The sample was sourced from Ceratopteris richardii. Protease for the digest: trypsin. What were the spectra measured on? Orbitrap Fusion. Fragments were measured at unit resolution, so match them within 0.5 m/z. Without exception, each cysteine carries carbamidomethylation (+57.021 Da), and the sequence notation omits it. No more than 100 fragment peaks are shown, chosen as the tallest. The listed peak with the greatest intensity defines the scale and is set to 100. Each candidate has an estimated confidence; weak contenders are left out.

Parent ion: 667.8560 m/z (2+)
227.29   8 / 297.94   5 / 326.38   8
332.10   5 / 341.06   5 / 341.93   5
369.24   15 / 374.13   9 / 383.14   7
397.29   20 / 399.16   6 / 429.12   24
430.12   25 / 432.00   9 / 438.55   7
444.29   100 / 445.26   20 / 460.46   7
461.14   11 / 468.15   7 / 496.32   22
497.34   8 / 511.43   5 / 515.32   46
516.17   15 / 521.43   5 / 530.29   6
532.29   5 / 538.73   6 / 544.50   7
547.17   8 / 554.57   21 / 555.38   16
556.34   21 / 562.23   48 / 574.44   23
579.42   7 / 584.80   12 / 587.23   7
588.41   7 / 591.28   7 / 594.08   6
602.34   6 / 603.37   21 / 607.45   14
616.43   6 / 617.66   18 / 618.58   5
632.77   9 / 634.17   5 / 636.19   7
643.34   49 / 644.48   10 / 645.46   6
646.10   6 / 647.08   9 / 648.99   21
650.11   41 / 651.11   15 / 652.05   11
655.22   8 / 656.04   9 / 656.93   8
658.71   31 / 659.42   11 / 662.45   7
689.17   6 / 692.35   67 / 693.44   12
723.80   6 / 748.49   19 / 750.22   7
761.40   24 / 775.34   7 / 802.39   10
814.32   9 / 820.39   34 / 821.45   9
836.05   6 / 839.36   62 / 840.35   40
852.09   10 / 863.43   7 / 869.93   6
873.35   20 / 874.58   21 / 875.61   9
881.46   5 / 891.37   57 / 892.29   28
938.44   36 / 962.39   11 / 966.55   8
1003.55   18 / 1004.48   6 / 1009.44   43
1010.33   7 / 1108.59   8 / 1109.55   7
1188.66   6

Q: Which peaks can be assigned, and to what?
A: {"332.10": "b3+", "444.29": "y4+", "445.26": "y4+ isotope", "461.14": "b4+", "515.32": "y5+", "516.17": "y5+ isotope", "556.34": "b5-H2O+", "574.44": "b5+", "658.71": "parent-H2O++", "662.45": "y6+", "761.40": "y7+", "802.39": "b7-H2O+", "820.39": "b7+", "821.45": "b7+ isotope", "874.58": "y8+", "875.61": "y8+ isotope", "891.37": "b8+", "892.29": "b8+ isotope", "1003.55": "y9+", "1004.48": "y9+ isotope", "1188.66": "b11+"}

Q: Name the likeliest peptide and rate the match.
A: SMLELVFAPAEK (prob. 99%)

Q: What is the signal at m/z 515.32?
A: You are looking at y5+ at m/z 515.32, which corresponds to the last 5 residues (APAEK), charge 1+.

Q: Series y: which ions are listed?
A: y4, y5, y6, y7, y8 and y9.